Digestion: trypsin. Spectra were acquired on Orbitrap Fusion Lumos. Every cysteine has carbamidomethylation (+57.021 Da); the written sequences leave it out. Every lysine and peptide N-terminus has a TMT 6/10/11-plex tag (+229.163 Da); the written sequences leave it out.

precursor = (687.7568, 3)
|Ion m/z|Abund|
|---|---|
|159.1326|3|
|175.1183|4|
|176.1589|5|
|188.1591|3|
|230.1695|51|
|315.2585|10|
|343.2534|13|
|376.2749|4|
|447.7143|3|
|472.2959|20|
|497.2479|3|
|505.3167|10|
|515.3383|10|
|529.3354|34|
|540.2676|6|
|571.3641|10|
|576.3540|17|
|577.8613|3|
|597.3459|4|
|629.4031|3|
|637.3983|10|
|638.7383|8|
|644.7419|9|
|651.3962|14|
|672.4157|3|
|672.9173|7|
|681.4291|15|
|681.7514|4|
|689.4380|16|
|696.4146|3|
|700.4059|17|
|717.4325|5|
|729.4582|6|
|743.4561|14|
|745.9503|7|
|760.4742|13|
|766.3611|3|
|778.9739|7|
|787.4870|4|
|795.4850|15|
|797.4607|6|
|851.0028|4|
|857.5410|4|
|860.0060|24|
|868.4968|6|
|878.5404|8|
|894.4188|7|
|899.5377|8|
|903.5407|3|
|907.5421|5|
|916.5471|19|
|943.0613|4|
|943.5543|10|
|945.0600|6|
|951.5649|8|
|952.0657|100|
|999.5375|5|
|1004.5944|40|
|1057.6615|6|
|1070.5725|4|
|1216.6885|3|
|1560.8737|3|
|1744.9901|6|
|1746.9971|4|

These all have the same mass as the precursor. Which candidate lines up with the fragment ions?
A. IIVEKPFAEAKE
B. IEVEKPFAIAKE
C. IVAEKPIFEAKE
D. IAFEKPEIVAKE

The answer is B, IEVEKPFAIAKE. A count of matched b and y ions gives 6 for A, 20 for B, 6 for C and 6 for D.

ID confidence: 99%
Interpreted peaks: 230.1695 whole tag; 1004.5944 y_7; 529.3354 b_5²⁺; 860.0060 y_11²⁺; 472.2959 b_2; 700.4059 b_4; 576.3540 y_3; 689.4380 y_4; 795.4850 y_10²⁺; 681.4291 y_8²⁺; 651.3962 b_7²⁺; 743.4561 b_9²⁺; 343.2534 b_1; 760.4742 y_5; 315.2585 a_1; 571.3641 b_3; 505.3167 y_2; 745.9503 y_9²⁺; 672.9173 y_8-NH3²⁺; 778.9739 b_10²⁺; 1057.6615 b_5; 907.5421 y_6; 857.5410 PFAIAK internal; 681.7514 precursor-H2O³⁺; 851.0028 y_11-H2O²⁺; 672.4157 y_4-NH3; 577.8613 b_6²⁺
Probably co-isolated: YMPEQVAM(ox)ATVTALHR/3 at m/z 688.36, with 175.1183 y_1; 597.3459 y_5; 696.4146 y_6; 797.4607 y_7; 868.4968 y_8